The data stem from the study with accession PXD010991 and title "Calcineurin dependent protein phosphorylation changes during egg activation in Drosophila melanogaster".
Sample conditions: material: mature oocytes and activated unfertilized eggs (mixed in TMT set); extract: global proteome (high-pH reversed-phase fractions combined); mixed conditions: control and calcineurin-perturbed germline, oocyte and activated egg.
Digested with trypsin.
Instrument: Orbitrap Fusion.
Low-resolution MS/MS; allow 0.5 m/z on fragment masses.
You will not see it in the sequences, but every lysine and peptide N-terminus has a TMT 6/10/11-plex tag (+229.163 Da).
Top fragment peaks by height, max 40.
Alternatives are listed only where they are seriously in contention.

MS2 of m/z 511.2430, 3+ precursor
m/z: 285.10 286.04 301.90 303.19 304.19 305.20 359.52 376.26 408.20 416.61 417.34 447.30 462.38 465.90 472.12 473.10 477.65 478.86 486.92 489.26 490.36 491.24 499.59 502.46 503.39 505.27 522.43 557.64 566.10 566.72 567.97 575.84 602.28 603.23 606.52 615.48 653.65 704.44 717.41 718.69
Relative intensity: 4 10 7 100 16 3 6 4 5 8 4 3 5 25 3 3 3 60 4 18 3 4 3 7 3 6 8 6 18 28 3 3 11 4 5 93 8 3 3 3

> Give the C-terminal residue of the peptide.
Arginine [R].

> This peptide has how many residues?
The peptide is 10 residues long.

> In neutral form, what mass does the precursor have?
Subtract 1.00728 from the m/z and multiply the result by 3: 1530.707 Da.

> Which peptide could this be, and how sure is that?
RFS(ph)DDIADQR
Match probability: 0.99
Alternatives: none in contention

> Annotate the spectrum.
* 286.04 = y2-NH3
* 303.19 = y2
* 465.90 = b5 2+
* 478.86 = p-H3PO4 3+
* 489.26 = y4
* 490.36 = y4 isotope
* 522.43 = b6 2+
* 566.72 = b8-H3PO4 2+
* 602.28 = y5 or b3-H3PO4
* 615.48 = b8 2+

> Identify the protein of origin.
La-related protein 1 (larp, Q9VAW5), residues 560 to 569.

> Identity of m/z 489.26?
That's y4 at m/z 489.26, in other words the last 4 residues (ADQR), charge 1+.

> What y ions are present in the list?
y2 and y4.